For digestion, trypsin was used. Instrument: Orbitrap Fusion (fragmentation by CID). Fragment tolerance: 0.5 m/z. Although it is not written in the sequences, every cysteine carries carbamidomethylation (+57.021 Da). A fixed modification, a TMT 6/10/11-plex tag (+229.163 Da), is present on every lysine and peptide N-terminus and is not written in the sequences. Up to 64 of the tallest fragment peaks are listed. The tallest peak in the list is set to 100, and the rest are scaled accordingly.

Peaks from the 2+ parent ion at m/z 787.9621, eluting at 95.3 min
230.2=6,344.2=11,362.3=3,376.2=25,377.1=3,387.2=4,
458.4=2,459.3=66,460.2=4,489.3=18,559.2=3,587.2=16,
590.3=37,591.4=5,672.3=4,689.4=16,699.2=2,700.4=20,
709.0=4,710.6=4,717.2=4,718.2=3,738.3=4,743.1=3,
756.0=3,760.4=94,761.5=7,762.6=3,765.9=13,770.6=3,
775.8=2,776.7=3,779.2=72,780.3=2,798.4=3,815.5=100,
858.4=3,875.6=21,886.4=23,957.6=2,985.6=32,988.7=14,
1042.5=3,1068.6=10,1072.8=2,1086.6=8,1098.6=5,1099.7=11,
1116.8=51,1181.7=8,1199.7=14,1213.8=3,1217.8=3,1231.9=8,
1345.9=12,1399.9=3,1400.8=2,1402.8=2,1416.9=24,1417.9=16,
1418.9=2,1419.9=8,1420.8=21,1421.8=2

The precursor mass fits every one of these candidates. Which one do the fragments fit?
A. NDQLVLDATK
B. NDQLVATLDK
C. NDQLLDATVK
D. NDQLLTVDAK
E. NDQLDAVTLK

Candidate E.

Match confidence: 99%
Assignments: {"b1": 344.2, "y1": 376.2, "y1 M+1": 377.1, "b2": 459.3, "b2 M+1": 460.2, "y2": 489.3, "b3": 587.2, "y3": 590.3, "y3 M+1": 591.4, "y4": 689.4, "b4": 700.4, "y5": 760.4, "y5 M+1": 761.5, "p-H2O++": 779.2, "b5-NH3": 798.4, "b5": 815.5, "y6": 875.6, "b6": 886.4, "b7": 985.6, "y7": 988.7, "b8-H2O": 1068.6, "b8": 1086.6, "y8-H2O": 1098.6, "y8-NH3": 1099.7, "y8": 1116.8, "b9-H2O": 1181.7, "b9": 1199.7, "y9-H2O": 1213.8, "y9": 1231.9}